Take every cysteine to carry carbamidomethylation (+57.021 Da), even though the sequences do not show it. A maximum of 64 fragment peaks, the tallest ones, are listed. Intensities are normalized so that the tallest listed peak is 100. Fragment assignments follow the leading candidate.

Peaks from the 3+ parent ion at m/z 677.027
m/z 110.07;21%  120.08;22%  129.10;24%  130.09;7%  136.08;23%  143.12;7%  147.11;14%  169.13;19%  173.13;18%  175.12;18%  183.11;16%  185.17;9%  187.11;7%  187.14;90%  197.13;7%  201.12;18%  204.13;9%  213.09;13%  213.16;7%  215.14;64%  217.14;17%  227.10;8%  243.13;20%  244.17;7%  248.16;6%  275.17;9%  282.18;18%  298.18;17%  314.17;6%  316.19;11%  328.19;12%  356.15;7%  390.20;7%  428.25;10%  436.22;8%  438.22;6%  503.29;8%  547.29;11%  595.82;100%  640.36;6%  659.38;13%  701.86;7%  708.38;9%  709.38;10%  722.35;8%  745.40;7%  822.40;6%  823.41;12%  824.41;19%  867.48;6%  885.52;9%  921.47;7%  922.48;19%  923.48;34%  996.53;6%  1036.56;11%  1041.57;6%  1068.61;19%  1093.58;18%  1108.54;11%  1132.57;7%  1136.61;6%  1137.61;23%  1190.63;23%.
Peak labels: [(175.12, "y_1+ +R"), (640.36, "y_5+"), (867.48, "y_7+ +NL"), (996.53, "y_8+ +E"), (1093.58, "y_9+ +P"), (547.29, "y_9++"), (1190.63, "y_10+ +P"), (595.82, "y_10++"), (701.86, "y_12++ +PD"), (201.12, "b_2+ +VT"), (183.11, "b_2-H2O+"), (282.18, "b_3-H2O+"), (173.13, "a_2+"), (328.19, "internal-VLD"), (110.07, "immonium H")]
First choice: VTVLDVPDPPENLQLSHR 0.90
Elemental formula: C89H145N25O29
Explained intensity: 30%
Bonds covered: 8 of 17
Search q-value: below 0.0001
Protein match: Neural cell adhesion molecule L1-like protein (CHL1, G1SLX1)
Location: 622-639
Protein's organism: Oryctolagus cuniculus
Precursor neutral mass: 2028.059 Da
Residues whose order the peaks leave open: V1-T2, V3-V6, P7-D8, N12-L13, Q14-H17

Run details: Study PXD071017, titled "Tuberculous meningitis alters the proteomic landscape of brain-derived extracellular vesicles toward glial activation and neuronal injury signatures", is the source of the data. Source organism: Oryctolagus cuniculus. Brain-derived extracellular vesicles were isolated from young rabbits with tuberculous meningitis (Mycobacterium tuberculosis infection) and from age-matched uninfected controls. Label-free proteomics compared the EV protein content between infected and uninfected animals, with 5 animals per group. Sample conditions: material: brain-derived extracellular vesicles. The sample was digested using trypsin. Instrument for these spectra: Orbitrap Exploris 240.